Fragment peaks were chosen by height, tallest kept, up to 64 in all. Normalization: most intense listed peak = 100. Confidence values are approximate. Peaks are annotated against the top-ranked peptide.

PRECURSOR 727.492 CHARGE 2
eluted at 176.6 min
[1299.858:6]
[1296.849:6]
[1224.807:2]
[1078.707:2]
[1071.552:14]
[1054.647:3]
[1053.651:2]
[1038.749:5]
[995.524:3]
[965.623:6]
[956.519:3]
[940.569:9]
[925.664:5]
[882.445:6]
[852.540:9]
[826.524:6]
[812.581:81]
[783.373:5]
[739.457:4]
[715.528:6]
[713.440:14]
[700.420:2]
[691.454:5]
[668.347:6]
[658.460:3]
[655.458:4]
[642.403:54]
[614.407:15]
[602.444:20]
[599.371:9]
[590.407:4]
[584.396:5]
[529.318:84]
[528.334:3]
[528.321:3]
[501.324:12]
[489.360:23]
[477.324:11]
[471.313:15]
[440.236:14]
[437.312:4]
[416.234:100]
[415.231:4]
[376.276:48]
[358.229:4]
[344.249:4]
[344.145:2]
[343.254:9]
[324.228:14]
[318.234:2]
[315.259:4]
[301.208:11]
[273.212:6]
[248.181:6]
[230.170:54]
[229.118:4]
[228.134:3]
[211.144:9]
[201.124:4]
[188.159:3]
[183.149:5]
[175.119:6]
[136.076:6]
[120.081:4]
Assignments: 376.28: y(1) +K(+229.16); 489.36: y(2) +L; 602.44: y(3) +L; 715.53: y(4) +L; 812.58: y(5) +P; 925.66: y(6) +I; 1038.75: y(7) +L; 301.21: b(1) +(+229.16)-A; 416.23: b(2) +D; 529.32: b(3) +L; 642.40: b(4) +I; 739.46: b(5) +P; 852.54: b(6) +L; 965.62: b(7) +L; 1078.71: b(8) +L; 273.21: a(1); 501.32: a(3); 614.41: a(4); 183.15: internal-IP-28; 201.12: internal-DL-28; 211.14: internal-IP; 229.12: internal-DL; 324.23: internal-LIP; 437.31: internal-LIPL; 230.17: whole tag
Matches:
* (+229.16)-ADLIPLLLK(+229.16) (99%)
Modifications: a TMT 6/10/11-plex tag on the N-terminus and a TMT 6/10/11-plex tag on K9
Theoretical neutral mass: 1452.9685 Da
Share of listed intensity explained: 72%
Backbone bonds with an ion: 8 of 8
From protein: Ankyrin repeat domain-containing protein 27 (ANKRD27, Q96NW4)
Residues: 757-765
Neutral mass: 1452.969 Da
Order taken from the database: none

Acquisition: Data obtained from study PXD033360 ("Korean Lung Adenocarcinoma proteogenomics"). The material is from Homo sapiens. Cryo-pulverized tissue lysed in 8 M urea, reduced, alkylated, LysC/trypsin digested, TMT 10-plex labelled, high-pH reversed-phase fractionated (24 fractions), nanoLC C18 50 cm, 180 min gradient, Q Exactive DDA HCD. Recorded for this sample: material: lung tissue; clinical group: never-smoker lung adenocarcinoma without EGFR or ALK alteration; extract: tryptic peptides, high-pH reversed-phase fraction, global proteome; fraction: 2. Enzyme used for proteolysis: trypsin. Fragmentation by HCD; spectra measured on Q Exactive.